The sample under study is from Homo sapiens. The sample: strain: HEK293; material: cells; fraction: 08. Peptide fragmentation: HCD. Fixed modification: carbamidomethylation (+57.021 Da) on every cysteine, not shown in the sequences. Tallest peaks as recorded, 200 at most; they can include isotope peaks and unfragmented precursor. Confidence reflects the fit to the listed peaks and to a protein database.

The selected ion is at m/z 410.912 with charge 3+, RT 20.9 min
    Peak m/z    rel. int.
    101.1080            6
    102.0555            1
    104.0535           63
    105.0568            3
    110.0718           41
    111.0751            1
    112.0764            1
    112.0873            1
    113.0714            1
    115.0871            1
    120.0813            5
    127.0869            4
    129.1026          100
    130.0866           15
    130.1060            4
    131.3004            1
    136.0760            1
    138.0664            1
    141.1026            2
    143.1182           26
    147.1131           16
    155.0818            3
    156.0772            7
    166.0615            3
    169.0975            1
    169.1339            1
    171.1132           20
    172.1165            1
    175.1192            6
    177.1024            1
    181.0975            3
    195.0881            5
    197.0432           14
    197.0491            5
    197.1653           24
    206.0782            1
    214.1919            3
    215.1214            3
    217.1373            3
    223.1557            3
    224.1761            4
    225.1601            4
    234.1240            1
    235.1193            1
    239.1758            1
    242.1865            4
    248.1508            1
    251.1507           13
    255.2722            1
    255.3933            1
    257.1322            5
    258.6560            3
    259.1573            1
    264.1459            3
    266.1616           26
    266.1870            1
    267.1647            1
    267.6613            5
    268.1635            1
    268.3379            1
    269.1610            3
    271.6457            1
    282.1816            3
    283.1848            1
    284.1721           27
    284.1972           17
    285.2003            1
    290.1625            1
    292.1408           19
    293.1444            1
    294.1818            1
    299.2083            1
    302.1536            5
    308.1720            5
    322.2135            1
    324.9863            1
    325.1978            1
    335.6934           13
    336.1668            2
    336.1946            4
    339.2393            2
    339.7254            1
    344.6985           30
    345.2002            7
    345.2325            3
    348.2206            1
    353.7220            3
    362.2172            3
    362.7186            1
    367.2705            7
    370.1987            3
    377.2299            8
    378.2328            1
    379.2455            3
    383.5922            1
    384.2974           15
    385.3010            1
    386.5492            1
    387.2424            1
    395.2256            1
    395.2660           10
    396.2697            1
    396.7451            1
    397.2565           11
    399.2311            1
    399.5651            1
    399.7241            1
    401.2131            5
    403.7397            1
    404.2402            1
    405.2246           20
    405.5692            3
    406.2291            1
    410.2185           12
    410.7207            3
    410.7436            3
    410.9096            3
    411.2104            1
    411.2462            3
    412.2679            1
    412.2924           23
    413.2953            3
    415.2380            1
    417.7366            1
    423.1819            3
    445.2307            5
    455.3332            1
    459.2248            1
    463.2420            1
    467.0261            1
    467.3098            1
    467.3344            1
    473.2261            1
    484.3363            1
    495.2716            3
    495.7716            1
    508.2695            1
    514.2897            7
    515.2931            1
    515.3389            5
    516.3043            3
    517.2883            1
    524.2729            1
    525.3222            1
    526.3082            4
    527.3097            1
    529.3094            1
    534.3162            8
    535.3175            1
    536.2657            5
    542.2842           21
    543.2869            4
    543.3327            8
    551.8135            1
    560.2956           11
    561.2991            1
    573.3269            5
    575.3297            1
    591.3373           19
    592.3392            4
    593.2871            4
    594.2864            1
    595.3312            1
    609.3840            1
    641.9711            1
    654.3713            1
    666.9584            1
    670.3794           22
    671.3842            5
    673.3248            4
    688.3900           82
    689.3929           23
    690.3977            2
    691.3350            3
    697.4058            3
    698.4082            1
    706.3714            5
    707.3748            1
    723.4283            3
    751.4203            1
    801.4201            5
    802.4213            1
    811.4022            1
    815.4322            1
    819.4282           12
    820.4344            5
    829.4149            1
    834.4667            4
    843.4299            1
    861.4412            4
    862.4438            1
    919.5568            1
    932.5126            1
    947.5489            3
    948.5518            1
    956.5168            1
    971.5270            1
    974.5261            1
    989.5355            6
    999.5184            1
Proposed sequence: KIGIMPGHIHK
Estimated confidence: confident
Modifications: none
Calculated monoisotopic mass: 1229.7067 Da
Matched intensity: 68%
Source protein: Succinate--CoA ligase [ADP/GDP-forming] subunit alpha, mitochondrial (SUCLG1, P53597)
Residues: 182-192
Observed mass: 1229.714 Da
Assigned peaks:
- 101.1080: a1
- 104.0535: immonium M
- 105.0568: immonium M M+1
- 110.0718: immonium H
- 111.0751: immonium H M+1
- 127.0869: int PG-CO
- 129.1026: y1-H2O
- 130.0866: y1-NH3
- 130.1060: y1-H2O M+1
- 141.1026: b3-H2O++
- 143.1182: int IG-CO
- 147.1131: y1
- 155.0818: int PG
- 171.1132: int IG
- 172.1165: int IG M+1
- 195.0881: int GH
- 214.1919: a2
- 223.1557: int HI-CO
- 224.1761: b2-H2O
- 225.1601: b2-NH3
- 242.1865: b2
- 251.1507: int HI
- 266.1616: y2-H2O
- 267.1647: y2-H2O M+1
- 267.6613: y4++
- 268.1635: y4++ M+1
- 282.1816: b3-NH3
- 283.1848: b3-NH3 M+1
- 284.1721: y2
- 284.1972: int IGI
- 285.2003: int IGI M+1
- 292.1408: int PGH
- 293.1444: int PGH M+1
- 299.2083: b3
- 302.1536: int GIM
- 308.1720: int GHI
- 344.6985: y6++
- 345.2002: y6++ M+1
- 379.2455: y3-H2O
- 395.2660: b4-NH3
- 396.2697: b4-NH3 M+1
- 397.2565: y3
- 405.2246: int PGHI
- 406.2291: int PGHI M+1
- 410.9096: precursor+++
- 411.2462: precursor+++ M+1
- 415.2380: int IGIM
- 417.7366: b8++
- 423.1819: int MPGH
- 445.2307: int GHIH
- 495.2716: y9++
- 495.7716: y9++ M+1
- 515.3389: a5
- 516.3043: y4-H2O
- 517.2883: y4-NH3
- 525.3222: b5-H2O
- 526.3082: b5-NH3
- 527.3097: b5-NH3 M+1
- 534.3162: y4
- 535.3175: y4 M+1
- 542.2842: int PGHIH
- 543.2869: int PGHIH M+1
- 543.3327: b5
- 551.8135: y10++
- 591.3373: y5
- 592.3392: y5 M+1
- 688.3900: y6
- 689.3929: y6 M+1
- 690.3977: y6 M+2
- 697.4058: b7
- 698.4082: b7 M+1
- 819.4282: y7
- 820.4344: y7 M+1
- 834.4667: b8
- 919.5568: a9
- 932.5126: y8
- 947.5489: b9
- 948.5518: b9 M+1
- 989.5355: y9